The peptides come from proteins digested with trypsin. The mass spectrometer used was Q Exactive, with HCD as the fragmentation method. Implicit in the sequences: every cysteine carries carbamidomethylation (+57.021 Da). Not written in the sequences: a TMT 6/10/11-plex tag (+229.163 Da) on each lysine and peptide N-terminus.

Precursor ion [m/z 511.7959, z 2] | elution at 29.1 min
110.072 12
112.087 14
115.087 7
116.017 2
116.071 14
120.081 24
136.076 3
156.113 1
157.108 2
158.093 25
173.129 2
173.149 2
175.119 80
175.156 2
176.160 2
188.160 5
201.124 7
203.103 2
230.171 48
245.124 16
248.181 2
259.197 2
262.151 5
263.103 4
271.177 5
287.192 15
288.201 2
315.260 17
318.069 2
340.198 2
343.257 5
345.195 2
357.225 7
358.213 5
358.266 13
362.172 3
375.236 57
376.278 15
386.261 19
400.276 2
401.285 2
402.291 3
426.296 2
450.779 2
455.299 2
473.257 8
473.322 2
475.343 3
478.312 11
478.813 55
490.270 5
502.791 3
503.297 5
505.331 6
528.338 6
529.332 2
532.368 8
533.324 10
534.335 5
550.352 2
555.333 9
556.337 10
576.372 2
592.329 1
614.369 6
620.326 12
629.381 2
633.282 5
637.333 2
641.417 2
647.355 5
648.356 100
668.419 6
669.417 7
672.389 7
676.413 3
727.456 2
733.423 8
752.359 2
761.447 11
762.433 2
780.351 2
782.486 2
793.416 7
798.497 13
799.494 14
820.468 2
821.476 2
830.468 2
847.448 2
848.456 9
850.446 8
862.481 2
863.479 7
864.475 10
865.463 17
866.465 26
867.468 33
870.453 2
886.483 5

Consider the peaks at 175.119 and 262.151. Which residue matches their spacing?
Here the gap is 87.032, a match for serine (S) with its residue mass of 87.032.

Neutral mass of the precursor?
Neutral mass = 2 × (m/z − 1.00728) = 1021.577 Da.

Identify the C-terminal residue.
Residue: arginine (R).

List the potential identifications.
GVFDLSR
Posterior probability: 98%
Alternatives: none in contention

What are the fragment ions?
112.087 (R-NH3 immonium), 120.081 (F immonium), 157.108 (y1-H2O), 158.093 (y1-NH3), 173.129 (internal LS-CO), 175.119 (y1), 201.124 (internal LS), 230.171 (whole tag), 245.124 (y2-NH3), 259.197 (a1), 262.151 (y2), 263.103 (internal FD), 287.192 (b1), 357.225 (y3-H2O), 358.213 (y3-NH3), 358.266 (a2), 362.172 (internal VFD), 375.236 (y3), 386.261 (b2), 502.791 (precursor-H2O++), 505.331 (a3), 533.324 (b3), 637.333 (y5), 648.356 (b4), 761.447 (b5), 830.468 (b6-H2O)

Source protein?
Tenascin-X (TNXB, P22105), residues 147 to 153.

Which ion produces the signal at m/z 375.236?
m/z 375.236 is identified as y3, representing the last 3 residues (LSR), charge 1+.